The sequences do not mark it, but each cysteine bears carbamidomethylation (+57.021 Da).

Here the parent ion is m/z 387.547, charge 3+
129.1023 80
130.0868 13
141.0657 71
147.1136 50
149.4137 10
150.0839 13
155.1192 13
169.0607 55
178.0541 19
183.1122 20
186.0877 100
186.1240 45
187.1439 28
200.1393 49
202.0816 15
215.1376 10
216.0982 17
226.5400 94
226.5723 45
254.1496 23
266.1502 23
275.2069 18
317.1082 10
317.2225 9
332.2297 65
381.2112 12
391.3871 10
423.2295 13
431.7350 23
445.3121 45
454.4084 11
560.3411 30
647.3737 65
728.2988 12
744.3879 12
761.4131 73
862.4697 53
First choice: ANLTNSDIGKK
Confidence: 99%
Molecular formula: C48H85N15O18
Bond coverage: 9 of 10
Taxon: Fervidobacterium changbaicum
Labelled peaks:
147.11	y1
275.21	y2
332.23	y3
445.31	y4
560.34	y5
647.37	y6
761.41	y7
381.21	y7 2+
862.47	y8
431.74	y8 2+
186.09	b2
129.10	y1-H2O
130.09	y1-NH3
744.39	y7-NH3
169.06	b2-NH3
186.12	int(GK)
187.14	int(LT-CO)
202.08	int(NS)
215.14	int(LT)
216.10	int(TN)
317.11	int(NSD)

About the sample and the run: The sample comes from Fervidobacterium changbaicum. Recorded for this sample: strain: CBS-1; genome: CP026721. Protease for the digest: trypsin. Measured on Orbitrap Exploris 480.